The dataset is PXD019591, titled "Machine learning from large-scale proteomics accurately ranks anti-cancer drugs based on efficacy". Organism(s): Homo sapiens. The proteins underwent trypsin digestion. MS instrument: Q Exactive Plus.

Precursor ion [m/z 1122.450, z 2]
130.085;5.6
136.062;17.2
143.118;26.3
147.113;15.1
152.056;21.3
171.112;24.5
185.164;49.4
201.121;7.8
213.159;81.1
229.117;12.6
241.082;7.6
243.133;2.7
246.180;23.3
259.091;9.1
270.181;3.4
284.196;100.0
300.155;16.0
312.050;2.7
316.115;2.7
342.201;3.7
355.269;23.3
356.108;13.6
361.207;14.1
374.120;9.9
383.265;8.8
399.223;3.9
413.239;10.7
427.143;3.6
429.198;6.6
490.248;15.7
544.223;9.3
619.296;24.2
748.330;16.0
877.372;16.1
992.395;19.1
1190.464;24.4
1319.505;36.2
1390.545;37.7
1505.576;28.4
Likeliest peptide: LVAVEEDAES[+79.9663]EDEEEEDVK
Conf.: 99%
PTMs: phosphorylation on S10
Calculated mass: 2242.8890 Da
Explained intensity: 91%
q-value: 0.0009
Protein: Nucleophosmin (NPM1, P06748)
Order not fixed by the main ion series: L1-V2, E5-E11
Annotated peaks:
130.085,y1-NH3
143.118,VA-CO internal
147.113,y1
171.112,VA internal
185.164,a2
201.121,VE-CO internal
213.159,b2
229.117,VE internal
241.082,EE-H2O internal
246.180,y2
259.091,EE internal
270.181,VAV internal
284.196,b3
300.155,AVE internal
316.115,EDA internal
355.269,a4
356.108,EED-H2O internal
361.207,y3
374.120,EED internal
383.265,b4
399.223,VAVE internal
429.198,AVEE internal
490.248,y4
619.296,y5
748.330,y6
877.372,y7
992.395,y8
1190.464,y10-H3PO4
1319.505,y11-H3PO4
1390.545,y12-H3PO4
1505.576,y13-H3PO4